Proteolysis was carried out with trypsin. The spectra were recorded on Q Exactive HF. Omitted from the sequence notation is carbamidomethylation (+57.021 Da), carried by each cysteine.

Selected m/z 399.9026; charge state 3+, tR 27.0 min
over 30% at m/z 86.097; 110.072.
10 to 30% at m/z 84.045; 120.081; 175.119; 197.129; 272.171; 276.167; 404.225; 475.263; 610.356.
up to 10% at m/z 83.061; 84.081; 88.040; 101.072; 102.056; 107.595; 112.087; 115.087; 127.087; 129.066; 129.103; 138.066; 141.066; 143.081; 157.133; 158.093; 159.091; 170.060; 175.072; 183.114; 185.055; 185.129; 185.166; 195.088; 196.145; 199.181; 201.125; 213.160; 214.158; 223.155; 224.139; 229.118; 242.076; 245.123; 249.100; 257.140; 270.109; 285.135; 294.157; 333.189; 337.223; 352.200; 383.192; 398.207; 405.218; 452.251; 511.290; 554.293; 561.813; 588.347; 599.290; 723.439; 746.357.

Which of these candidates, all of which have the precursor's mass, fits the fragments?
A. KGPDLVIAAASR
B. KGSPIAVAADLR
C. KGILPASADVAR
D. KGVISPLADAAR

(A)
A count of matched b and y ions gives 9 for A, 1 for B, 1 for C and 1 for D.

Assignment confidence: very high
Peak annotations: imm(L/I) (86.097), y5 (475.263), y1 (175.119), y4 (404.225), b6 (610.356), y3 (333.189), internal LV-28 (185.166), b5 (511.290), y6 (588.347), internal AA-28 (115.087), imm(K-17) (84.081), internal IA-28 (157.133), y1-17 (158.093), internal LV (213.160), imm(D) (88.040), b7 (723.439), internal DL-28 (201.125), internal IA (185.129), imm(R-17) (112.087), internal AA (143.081), internal GPDL (383.192), b4 (398.207), internal GPD (270.109), y2-17 (245.123), internal DL (229.118)